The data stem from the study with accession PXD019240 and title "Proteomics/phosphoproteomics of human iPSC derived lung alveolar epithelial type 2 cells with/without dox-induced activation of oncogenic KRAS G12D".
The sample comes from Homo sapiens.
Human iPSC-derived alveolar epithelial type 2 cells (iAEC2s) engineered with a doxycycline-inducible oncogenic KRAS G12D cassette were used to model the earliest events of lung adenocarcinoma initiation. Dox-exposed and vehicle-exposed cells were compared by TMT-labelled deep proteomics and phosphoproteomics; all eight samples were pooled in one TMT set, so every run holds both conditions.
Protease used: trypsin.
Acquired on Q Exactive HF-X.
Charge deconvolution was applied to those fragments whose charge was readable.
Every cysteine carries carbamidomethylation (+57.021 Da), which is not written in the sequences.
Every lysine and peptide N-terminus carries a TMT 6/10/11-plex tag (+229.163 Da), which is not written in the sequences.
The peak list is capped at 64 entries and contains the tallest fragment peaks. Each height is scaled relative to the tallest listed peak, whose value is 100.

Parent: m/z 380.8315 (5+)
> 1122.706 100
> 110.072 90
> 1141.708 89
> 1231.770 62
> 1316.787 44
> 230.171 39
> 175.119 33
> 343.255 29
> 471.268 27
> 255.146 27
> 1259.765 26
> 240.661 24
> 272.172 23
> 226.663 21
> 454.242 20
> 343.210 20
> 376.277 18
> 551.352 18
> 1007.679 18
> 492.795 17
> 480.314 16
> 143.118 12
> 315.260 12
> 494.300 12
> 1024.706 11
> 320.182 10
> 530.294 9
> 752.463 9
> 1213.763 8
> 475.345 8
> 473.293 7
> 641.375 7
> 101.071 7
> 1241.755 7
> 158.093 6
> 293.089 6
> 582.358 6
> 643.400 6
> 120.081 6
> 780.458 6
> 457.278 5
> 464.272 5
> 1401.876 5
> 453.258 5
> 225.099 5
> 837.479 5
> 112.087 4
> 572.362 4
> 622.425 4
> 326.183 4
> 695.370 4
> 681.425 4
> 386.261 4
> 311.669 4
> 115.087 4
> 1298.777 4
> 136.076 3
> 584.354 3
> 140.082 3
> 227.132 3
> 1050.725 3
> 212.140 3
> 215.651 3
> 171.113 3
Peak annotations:
1122.706  b6
110.072  H immonium
1231.770  a7
1316.787  b8
230.171  cleaved tag
175.119  y1
343.255  b1
471.268  y4
255.146  y2-NH3
1259.765  b7
240.661  b2 2+
272.172  y2
454.242  y4-NH3
343.210  y3
551.352  b3
1007.679  b5
480.314  b2
143.118  int AV-CO
315.260  a1
473.293  int KD
641.375  y6
101.071  Q immonium
1241.755  b7-H2O
158.093  y1-NH3
643.400  int AVKD
453.258  y4-H2O
112.087  R-NH3 immonium
572.362  int VKD
326.183  y3-NH3
1298.777  b8-H2O
584.354  y5
171.113  int AV
Candidate peptides:
1. IHAVKDHGLQAPR: 99%
Mods: only the fixed ones
Molecular formula: C79[13C]8H144N24[15N]2O21
Calculated monoisotopic mass: 1899.1208 Da
Bond coverage: 11 of 12
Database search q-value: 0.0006
From protein: Isoform 2 of Myc-associated zinc finger protein (MAZ, P56270-2)
Location: 436-448
Observed mass: 1899.121 Da
Order taken from the database: V4-K5